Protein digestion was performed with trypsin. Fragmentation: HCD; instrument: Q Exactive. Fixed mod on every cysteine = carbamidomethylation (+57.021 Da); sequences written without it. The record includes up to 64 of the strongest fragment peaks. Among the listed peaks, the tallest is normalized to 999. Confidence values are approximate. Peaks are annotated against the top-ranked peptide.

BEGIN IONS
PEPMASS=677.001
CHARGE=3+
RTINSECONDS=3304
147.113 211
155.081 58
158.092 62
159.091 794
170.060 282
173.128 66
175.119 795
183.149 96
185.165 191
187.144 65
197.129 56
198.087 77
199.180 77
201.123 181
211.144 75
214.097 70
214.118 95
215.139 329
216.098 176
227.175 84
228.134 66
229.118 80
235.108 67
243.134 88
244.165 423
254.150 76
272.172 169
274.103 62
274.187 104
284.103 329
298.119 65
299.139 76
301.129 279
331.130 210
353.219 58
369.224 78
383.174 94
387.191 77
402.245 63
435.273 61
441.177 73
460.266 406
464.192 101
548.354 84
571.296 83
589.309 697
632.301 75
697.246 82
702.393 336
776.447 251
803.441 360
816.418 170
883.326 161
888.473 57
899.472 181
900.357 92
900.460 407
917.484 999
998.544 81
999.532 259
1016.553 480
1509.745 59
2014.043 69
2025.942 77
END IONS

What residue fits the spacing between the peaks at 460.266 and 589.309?
Gap of 129.043 observed, consistent with residue mass 129.043 for glutamate (E).

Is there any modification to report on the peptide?
No modification to report.

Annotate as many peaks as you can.
y1 175.119, y2 274.187, y3 460.266, y4 589.309, y5 702.393, y6 803.441, y7 917.484, y8 1016.553, b2 301.129, b3 464.192, b7 900.357, y1-NH3 158.092, y4-H2O 571.296, y7-H2O 899.472, y7-NH3 900.460, y8-H2O 998.544, y8-NH3 999.532, b2-NH3 284.103, b7-NH3 883.326, internal-TL-CO 187.144, internal-TL-H2O 197.129, internal-NT-H2O 198.087, internal-VN 214.118, internal-TL 215.139, internal-NT 216.098, internal-LE 243.134, internal-SDA 274.103, internal-NYY 441.177, imm(W) 159.091

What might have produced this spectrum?
1. WNYYSDAIVNTLEWVR (prob. 99%)

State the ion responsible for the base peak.
m/z 917.484 is due to y7, that is, the last 7 residues (NTLEWVR), charge 1+.